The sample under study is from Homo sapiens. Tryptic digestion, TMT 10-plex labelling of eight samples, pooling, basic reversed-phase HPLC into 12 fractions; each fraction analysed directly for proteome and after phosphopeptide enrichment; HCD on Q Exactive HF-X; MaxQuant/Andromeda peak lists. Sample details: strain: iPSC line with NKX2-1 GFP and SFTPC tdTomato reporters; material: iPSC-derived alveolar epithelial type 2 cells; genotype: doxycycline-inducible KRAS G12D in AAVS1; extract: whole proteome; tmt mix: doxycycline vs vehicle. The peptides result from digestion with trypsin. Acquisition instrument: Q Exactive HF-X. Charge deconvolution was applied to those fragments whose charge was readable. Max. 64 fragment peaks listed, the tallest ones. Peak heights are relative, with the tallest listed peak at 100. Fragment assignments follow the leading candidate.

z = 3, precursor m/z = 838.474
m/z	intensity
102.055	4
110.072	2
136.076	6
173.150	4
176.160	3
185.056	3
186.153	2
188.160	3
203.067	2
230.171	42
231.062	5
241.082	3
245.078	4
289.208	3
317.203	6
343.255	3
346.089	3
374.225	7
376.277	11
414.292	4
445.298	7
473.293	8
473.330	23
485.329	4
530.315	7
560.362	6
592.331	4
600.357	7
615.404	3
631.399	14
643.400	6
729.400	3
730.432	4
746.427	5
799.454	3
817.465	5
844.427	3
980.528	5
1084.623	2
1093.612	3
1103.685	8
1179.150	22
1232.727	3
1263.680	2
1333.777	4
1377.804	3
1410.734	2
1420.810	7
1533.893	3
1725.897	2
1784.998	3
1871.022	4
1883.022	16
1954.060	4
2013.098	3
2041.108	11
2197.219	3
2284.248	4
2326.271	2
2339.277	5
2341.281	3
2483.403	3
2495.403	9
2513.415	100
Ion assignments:
immonium E	102.055
immonium Y	136.076
intact tag	230.171
a1	289.208
b1	317.203
b2	374.225
y1	376.277
a3	445.298
b3	473.293
y2	473.330
b4	530.315
y3	560.362
a5	615.404
y4	631.399
b5	643.400
y5-NH3	729.400
b6	730.432
y5	746.427
b7-H2O	799.454
b7	817.465
b8	980.528
b9	1093.612
y6	1103.685
y7	1232.727
b11-H2O	1263.680
y8	1333.777
b12	1410.734
y9	1420.810
y10	1533.893
y13	1871.022
b14	1883.022
b15	1954.060
a16	2013.098
b16	2041.108
y17	2197.219
p	2513.415
Putative IDs: {"[+229.1629]-SGVGLSSYLSTEK[+229.1629]DASPK[+229.1629]": 0.99}
Modified residues: a TMT 6/10/11-plex tag on the N-terminus, a TMT 6/10/11-plex tag on K13 and a TMT 6/10/11-plex tag on K18; Monoisotopic mass: 2512.3993 Da; Matched intensity: 75%; Cleavages seen: 17 of 17; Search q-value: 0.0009; Taxon: Homo sapiens; Precursor neutral mass: 2512.400 Da; Order not shown by the fragments: none